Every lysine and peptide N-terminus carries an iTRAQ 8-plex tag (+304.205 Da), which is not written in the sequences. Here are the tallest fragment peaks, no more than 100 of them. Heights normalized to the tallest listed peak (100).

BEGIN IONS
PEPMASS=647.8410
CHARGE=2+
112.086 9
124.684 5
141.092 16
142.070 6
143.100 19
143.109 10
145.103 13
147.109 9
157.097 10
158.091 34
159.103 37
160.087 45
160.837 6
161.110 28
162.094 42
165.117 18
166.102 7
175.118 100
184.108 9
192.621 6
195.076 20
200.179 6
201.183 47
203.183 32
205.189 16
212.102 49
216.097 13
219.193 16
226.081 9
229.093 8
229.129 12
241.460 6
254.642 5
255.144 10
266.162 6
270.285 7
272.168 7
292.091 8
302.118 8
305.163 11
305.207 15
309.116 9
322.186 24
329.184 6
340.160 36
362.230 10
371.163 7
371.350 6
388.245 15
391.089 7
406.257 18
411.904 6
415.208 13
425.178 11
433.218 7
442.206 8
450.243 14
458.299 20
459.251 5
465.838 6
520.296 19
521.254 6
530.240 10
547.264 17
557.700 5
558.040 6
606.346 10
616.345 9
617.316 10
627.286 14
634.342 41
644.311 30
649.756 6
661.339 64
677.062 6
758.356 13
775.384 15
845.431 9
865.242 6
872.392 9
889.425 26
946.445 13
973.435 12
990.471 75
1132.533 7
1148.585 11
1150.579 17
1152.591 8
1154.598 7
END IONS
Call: TNNPNQFR
Confidence in the match: 99%
Other candidates: none in contention
Elemental formula: C48[13C]7H87N18[15N]O17 | Calculated mass: 1293.6733 Da | Backbone bonds with an ion: 6 of 7 | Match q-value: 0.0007 | Order not shown by the fragments: P4-N5
Peak annotations:
  175.118 y1+
  322.186 y2+
  450.243 y3+
  661.339 y5+
  775.384 y6+
  889.425 y7+
  406.257 b1+
  520.296 b2+
  634.342 b3+
  845.431 b5+
  158.091 y1-NH3+
  305.163 y2-NH3+
  433.218 y3-NH3+
  547.264 y4-NH3+
  644.311 y5-NH3+
  758.356 y6-NH3+
  872.392 y7-NH3+
  617.316 b3-NH3+
  606.346 a3+
  340.160 internal PNQ
  112.086 Imm-R-NH3

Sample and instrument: Species: Phaeodactylum tricornutum. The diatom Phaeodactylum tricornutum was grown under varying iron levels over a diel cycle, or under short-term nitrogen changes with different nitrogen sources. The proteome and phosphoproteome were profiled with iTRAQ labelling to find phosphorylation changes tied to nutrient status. Proteolysis: trypsin. The spectra were recorded on LTQ Orbitrap Velos.